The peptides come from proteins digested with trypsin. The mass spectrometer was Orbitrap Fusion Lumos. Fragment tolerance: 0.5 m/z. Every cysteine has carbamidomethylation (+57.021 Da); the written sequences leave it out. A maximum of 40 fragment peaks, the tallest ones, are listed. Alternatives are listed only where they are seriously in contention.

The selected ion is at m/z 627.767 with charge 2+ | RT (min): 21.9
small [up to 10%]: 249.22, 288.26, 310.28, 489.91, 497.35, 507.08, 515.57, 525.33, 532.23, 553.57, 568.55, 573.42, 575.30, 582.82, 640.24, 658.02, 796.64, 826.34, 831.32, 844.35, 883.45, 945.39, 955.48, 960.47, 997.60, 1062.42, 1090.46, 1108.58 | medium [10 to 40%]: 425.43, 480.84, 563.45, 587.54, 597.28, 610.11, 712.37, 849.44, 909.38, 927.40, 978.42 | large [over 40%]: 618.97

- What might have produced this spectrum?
  - EFEHDGETYK [99%]

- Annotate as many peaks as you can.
  249.22 a2, 310.28 y2, 425.43 y7^2, 480.84 y8-18^2, 489.91 y8^2, 525.33 b4-18, 563.45 y9^2, 597.28 y5, 618.97 parent-18^2, 640.24 b5-18, 712.37 y6, 826.34 b7-18, 831.32 y7-18, 844.35 b7, 849.44 y7, 927.40 b8-18, 945.39 b8, 960.47 y8-18, 978.42 y8, 1090.46 b9-18

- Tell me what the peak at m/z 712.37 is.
  m/z 712.37 represents y6, namely the last 6 residues (DGETYK), charge 1+.

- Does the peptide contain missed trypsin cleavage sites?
  The peptide contains none.

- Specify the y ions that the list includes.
  y2, y5, y6, y7, y8 and y9.

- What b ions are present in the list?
  b7 and b8.